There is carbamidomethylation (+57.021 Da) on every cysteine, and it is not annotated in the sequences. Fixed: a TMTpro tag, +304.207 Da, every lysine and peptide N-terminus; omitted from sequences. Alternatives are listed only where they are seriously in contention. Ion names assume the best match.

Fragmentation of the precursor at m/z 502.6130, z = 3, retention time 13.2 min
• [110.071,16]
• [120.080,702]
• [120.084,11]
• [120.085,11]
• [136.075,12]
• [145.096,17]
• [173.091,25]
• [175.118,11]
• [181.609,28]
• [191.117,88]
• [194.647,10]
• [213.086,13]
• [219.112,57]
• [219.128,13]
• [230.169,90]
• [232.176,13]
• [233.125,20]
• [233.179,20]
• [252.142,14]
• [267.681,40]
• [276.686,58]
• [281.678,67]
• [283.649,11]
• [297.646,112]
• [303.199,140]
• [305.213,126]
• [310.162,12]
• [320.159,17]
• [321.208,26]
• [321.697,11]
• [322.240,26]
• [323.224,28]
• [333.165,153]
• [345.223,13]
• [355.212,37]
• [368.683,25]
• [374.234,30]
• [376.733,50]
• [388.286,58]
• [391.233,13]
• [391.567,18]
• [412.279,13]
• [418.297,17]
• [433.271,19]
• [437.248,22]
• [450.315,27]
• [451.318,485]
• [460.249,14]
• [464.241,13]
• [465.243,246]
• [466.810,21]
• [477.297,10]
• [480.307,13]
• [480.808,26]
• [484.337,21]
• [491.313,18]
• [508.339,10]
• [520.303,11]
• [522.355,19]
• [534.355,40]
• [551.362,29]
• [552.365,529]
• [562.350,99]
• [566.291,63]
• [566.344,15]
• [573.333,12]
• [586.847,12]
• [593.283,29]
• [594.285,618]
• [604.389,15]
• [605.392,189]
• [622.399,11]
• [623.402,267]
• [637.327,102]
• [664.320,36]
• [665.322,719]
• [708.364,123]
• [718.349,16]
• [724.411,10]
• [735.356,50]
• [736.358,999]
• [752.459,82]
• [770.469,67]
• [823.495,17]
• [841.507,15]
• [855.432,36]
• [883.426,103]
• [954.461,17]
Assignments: y_1 (451.318); y_2 (552.365); y_2++ (276.686); y_3 (623.402); y_4 (770.469); y_5 (841.507); b_1 (465.243); b_2 (594.285); b_3 (665.322); b_4 (736.358); b_5 (883.426); b_6 (954.461); y_2-H2O (534.355); y_2-H2O++ (267.681); y_3-H2O (605.392); y_3-H2O++ (303.199); y_4-H2O (752.459); y_4-H2O++ (376.733); y_5-H2O (823.495); b_4-H2O (718.349); a_1 (437.248); a_2 (566.291); a_3 (637.327); a_4 (708.364); a_5 (855.432); int. AT-CO (145.096); int. AT (173.091); int. AF-CO (191.117); int. AF (219.112); int. FAT (320.159); imm F (120.080); tag ion (305.213)
Matches:
- CEAAFATK - 99%
PTMs: only the fixed ones
Elemental formula: C54[13C]14H110N12[15N]4O19S
Monoisotopic mass: 1504.8205 Da
Mass error: -2.2 ppm
Intensity explained: 80%
Cleavages seen: 7 of 7
Protein: Myc-associated zinc finger protein (MAZ, P56270)
Observed mass: 1504.817 Da
Order taken from the database: none

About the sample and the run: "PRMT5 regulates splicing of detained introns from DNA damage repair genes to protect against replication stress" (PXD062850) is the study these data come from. The sample was prepared from Homo sapiens. Sample details: material: Merkel cell carcinoma cells. Peptides were generated by digestion with trypsin. Instrument used: Orbitrap Eclipse. Fragmentation used: HCD.